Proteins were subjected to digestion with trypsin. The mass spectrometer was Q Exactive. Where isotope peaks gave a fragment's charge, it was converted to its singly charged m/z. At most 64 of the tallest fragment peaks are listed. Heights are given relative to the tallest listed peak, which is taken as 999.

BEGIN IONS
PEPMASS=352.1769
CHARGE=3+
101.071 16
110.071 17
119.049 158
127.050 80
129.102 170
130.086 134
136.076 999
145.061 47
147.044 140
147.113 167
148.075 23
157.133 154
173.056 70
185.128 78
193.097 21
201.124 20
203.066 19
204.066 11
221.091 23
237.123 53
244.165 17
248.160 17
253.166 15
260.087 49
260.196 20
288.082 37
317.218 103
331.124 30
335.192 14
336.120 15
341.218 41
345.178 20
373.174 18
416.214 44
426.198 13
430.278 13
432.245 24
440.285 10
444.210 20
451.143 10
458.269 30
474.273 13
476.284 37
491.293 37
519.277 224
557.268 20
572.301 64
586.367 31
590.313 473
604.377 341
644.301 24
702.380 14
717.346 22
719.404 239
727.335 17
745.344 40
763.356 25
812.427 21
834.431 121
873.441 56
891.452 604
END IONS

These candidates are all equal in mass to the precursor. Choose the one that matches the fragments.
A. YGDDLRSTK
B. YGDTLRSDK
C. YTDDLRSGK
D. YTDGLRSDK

A.

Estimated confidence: 99%
Peaks accounted for:
* 129.102 = y1-H2O+
* 130.086 = y1-NH3+
* 136.076 = Imm-Y
* 145.061 = internal-GD-CO
* 147.113 = y1+
* 173.056 = internal-GD
* 193.097 = a2+
* 221.091 = b2+
* 248.160 = y2+
* 288.082 = internal-GDD
* 335.192 = y3+
* 336.120 = b3+
* 451.143 = b4+
* 458.269 = internal-LRST
* 491.293 = y4+
* 586.367 = y5-H2O+
* 604.377 = y5+
* 702.380 = y6-NH3+
* 719.404 = y6+
* 834.431 = y7+
* 873.441 = y8-H2O+
* 891.452 = y8+